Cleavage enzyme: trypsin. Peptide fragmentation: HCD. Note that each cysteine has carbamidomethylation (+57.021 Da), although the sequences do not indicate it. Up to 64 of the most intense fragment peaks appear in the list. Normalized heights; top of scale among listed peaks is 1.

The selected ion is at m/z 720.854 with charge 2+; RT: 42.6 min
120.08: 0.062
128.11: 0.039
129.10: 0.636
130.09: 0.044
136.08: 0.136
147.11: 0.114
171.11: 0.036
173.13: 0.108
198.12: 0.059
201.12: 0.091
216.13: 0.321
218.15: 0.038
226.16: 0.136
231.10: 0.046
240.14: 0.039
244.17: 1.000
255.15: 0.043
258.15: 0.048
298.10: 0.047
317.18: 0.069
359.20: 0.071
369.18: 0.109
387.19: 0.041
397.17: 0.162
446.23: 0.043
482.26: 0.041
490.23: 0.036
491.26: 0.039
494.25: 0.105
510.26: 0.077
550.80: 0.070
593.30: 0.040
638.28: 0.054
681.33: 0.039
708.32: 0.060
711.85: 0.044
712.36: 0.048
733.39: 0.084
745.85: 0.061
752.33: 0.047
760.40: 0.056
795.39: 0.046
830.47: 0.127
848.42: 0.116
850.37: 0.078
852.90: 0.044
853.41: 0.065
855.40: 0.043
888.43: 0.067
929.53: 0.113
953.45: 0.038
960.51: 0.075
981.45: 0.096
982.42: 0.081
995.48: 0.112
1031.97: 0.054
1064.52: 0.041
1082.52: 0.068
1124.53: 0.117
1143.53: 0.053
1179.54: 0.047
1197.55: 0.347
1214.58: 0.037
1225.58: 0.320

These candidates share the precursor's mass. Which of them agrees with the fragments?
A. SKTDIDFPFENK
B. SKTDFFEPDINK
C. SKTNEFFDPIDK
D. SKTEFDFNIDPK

Choice D (SKTEFDFNIDPK). Matched fragment ions of the b and y series: 5 for A, 6 for B, 5 for C and 15 for D.

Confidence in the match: firm
Labelled peaks:
244.17,y2
129.10,y1-H2O
1197.55,b10
216.13,b2
1225.58,y10
226.16,y2-H2O
1124.53,y9
848.42,y7
147.11,y1
995.48,y8
733.39,y6
359.20,y3
317.18,b3
1082.52,b9
120.08,imm F
708.32,b6
198.12,b2-H2O
712.36,precursor-H2O++ isotope
1179.54,b10-H2O
231.10,internal TE
130.09,y1-NH3
711.85,precursor-H2O++
446.23,b4
593.30,b5
490.23,internal DFNI